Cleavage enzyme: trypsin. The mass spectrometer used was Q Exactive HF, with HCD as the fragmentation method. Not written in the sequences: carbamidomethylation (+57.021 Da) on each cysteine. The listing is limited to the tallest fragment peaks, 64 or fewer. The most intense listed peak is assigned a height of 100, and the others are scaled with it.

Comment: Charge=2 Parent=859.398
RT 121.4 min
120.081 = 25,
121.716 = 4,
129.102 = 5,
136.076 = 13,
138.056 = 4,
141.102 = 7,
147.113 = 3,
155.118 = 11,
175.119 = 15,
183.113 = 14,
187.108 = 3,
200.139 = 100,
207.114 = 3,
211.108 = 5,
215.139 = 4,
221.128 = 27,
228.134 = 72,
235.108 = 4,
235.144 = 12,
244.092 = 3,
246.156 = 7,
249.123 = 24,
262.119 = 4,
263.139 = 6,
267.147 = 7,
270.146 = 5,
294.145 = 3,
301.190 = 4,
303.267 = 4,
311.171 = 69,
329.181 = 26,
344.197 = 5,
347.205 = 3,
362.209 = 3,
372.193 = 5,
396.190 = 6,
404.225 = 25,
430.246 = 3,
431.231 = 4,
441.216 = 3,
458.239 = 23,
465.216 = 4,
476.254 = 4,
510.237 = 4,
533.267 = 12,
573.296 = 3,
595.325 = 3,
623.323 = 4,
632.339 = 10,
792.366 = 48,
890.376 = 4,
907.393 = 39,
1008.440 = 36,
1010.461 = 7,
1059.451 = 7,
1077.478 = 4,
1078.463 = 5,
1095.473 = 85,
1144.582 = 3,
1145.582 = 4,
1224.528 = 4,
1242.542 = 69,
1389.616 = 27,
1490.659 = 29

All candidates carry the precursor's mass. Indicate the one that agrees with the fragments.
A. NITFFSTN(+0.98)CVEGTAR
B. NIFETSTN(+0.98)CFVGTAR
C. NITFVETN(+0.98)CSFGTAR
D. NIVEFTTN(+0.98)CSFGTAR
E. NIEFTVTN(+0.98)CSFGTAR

Candidate A, NITFFSTN(+0.98)CVEGTAR. How many b and y ions does each candidate match? 17 for A, 6 for B, 10 for C, 6 for D and 6 for E.

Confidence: 99%
Ion assignments: 200.139: a2; 1095.473: y10; 228.134: b2; 1242.542: y11; 311.171: b3-H2O; 792.366: y7; 907.393: y8; 1008.440: y9; 1490.659: y13; 1389.616: y12; 221.128: internal-TF-CO; 329.181: b3; 120.081: imm F; 404.225: y4; 249.123: internal-TF; 458.239: b4-H2O; 175.119: y1; 533.267: y5; 632.339: y6; 246.156: y2; 396.190: internal-TFF; 344.197: internal-ITF-H2O; 211.108: b2-NH3; 476.254: b4; 623.323: b5; 301.190: a3; 235.108: internal-FS; 1224.528: y11-H2O; 215.139: internal-IT; 890.376: y8-NH3; 362.209: internal-ITF; 207.114: internal-FS-CO; 347.205: y3; 595.325: a5